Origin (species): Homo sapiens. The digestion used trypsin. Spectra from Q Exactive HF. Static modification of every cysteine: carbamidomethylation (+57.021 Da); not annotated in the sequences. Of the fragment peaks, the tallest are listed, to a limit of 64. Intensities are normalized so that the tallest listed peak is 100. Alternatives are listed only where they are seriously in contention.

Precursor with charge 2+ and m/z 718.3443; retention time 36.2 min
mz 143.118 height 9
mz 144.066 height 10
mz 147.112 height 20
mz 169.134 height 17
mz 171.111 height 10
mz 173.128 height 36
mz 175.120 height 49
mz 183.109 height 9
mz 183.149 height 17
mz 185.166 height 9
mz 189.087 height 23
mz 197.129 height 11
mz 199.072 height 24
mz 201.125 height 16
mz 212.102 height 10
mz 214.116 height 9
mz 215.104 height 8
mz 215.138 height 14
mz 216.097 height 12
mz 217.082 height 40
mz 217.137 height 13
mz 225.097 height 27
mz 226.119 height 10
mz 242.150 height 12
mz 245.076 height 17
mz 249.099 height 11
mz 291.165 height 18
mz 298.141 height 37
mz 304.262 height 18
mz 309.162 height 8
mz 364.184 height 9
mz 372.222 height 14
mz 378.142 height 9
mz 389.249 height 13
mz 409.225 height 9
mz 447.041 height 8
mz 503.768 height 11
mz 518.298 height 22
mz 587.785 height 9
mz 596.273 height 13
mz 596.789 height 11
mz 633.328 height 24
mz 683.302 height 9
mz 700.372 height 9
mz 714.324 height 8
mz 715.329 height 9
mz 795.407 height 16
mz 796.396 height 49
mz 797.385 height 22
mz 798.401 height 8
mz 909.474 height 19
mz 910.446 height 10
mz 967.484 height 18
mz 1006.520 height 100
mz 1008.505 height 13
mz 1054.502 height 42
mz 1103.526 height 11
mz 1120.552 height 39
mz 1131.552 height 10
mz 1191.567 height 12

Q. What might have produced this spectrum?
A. LMHSGDLCLSFR 99%

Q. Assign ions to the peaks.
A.
y1 175.120
y9 1054.502
y8 967.484
y6 795.407
y10^2 596.273
a2 217.137
y10 1191.567
y7 910.446
y3 409.225
b3-18 364.184

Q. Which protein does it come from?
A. Nephronectin (NPNT, Q6UXI9), residues 475 to 486.

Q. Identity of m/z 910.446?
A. m/z 910.446 is identified as y7, representing the last 7 residues (DLCLSFR), charge 1+.

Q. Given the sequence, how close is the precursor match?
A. The calculated m/z is 718.3447, so the error is -0.5 ppm.